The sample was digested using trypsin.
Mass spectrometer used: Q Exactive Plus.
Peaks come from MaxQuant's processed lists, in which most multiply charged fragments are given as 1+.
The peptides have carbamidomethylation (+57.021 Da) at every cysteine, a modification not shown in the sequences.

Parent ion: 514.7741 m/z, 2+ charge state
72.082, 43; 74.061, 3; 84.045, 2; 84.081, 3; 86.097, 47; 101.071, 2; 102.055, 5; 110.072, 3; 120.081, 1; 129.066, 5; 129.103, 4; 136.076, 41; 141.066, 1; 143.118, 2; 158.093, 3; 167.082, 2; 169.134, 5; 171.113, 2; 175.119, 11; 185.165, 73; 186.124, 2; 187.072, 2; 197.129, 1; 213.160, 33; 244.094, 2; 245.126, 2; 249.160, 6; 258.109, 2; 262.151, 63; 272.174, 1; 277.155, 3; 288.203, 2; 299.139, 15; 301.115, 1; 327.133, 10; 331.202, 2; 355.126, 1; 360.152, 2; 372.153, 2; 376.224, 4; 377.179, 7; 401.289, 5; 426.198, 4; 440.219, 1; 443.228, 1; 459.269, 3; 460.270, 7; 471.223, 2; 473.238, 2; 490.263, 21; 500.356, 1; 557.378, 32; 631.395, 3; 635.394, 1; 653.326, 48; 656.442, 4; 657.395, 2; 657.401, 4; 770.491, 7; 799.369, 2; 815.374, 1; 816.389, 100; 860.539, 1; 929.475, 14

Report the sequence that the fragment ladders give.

With m/z 514.7741 and charge 2+, the precursor has a neutral mass of 1027.534 Da.

In the y series, reading runs from the C-terminus and begins at water plus a proton (19.018):
y1 175.119: +156.101 = R
y2 262.151: +87.032 = S
y3 377.179: +115.028 = D
y4 490.263: +113.084 = L/I
y5 653.326: +163.063 = Y
y6 816.389: +163.063 = Y
y7 929.475: +113.086 = L/I
From the final y ion to the whole peptide (MH+): 99.07 = V

The b series is read from the N-terminus and starts from a proton (1.007):
b2 213.160: +212.153 = perhaps L/I + V (order unknown)
b3 376.224: +163.064 = Y

matched_peptide = VLYYIDSR; calculated_mass = 1027.534 Da. The steps do not tell L from I, so the letters chosen there are not shown by the ladders.

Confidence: confident
Peaks accounted for:
mz,ion
175.119,y1
262.151,y2
377.179,y3
490.263,y4
653.326,y5
816.389,y6
929.475,y7
213.160,b2
376.224,b3
158.093,y1-NH3
245.126,y2-NH3
360.152,y3-NH3
473.238,y4-NH3
799.369,y6-NH3
185.165,a2
249.160,int(LY-CO)
277.155,int(LY)
299.139,int(YY-CO)
327.133,int(YY)
440.219,int(LYY)
72.082,immonium V
86.097,immonium L/I
136.076,immonium Y